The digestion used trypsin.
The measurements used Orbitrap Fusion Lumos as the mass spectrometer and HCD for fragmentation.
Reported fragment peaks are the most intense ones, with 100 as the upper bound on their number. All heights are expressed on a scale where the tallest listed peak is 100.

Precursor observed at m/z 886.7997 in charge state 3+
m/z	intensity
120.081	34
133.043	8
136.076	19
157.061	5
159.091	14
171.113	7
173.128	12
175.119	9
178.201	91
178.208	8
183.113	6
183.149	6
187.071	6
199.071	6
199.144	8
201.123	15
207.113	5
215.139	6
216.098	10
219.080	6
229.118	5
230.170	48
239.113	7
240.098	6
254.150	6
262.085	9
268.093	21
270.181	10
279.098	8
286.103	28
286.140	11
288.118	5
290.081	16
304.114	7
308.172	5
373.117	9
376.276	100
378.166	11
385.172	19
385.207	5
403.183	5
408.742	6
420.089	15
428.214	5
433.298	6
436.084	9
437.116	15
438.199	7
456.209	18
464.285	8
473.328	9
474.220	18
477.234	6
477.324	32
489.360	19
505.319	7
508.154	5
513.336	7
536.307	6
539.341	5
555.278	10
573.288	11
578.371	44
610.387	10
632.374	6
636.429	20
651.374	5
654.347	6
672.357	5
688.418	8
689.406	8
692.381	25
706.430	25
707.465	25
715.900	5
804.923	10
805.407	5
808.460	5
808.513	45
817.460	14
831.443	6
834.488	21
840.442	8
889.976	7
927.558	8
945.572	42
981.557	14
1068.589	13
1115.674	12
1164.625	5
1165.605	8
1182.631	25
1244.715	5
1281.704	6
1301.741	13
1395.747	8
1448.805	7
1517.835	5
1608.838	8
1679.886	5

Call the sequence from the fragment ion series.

The precursor appears at m/z 886.7997 with charge 3+; its neutral mass is 2657.377 Da.

From a start of water plus a proton (19.018), the y ions read from the C-terminal end:
y1 376.276: +357.258 = K(+229.16)
y2 477.324: +101.048 = T
y3 578.371: +101.047 = T
y4 706.430: +128.059 = Q
y5 834.488: +128.058 = Q
y6 981.557: +147.069 = F
y7 1068.589: +87.032 = S
y8 1182.631: +114.042 = N
y9 1281.704: +99.073 = V
y10 1395.747: +114.043 = N
Spacing between the final y ion and MH+: 1262.64 = a gap, not read here

We read the b series from the N-terminus, starting from a proton (1.007):
b? 304.114: +303.107 = a gap, not read here
b? 403.183: +99.069 = V
b? 474.220: +71.037 = A
b? 573.288: +99.068 = V
b? 672.357: +99.069 = V

Joining the ladders at b 672.357 and y 1395.747: 591.29 = a gap, not read here

What the steps support is [gap 303.107]VAVV[gap 591.29]NVNSFQQTTK(+229.16); they leave the rest open.

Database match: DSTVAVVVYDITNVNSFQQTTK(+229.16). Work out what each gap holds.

- DST: calculated 303.107, observed 303.107
- VYDIT: calculated 591.290, observed 591.29
Whole peptide: calculated 2657.375 Da, measured 2657.377.

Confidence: secure
Matched peaks: immonium F 120.081; immonium Y 136.076; intact tag 230.170; internal VAV 270.181; b3-H2O 286.103; b3 304.114; y1 376.276; internal VYD 378.166; b4-H2O 385.172; b4 403.183; y5-H2O++ 408.742; b5-H2O 456.209; b5 474.220; internal VVYD 477.234; y2 477.324; b6-H2O 555.278; b6 573.288; y3 578.371; b7-H2O 654.347; b7 672.357; y4-H2O 688.418; y4-NH3 689.406; y4 706.430; y5-NH3 817.460; y5 834.488; y6 981.557; y7 1068.589; y8-H2O 1164.625; y8-NH3 1165.605; y8 1182.631; y9 1281.704; y10 1395.747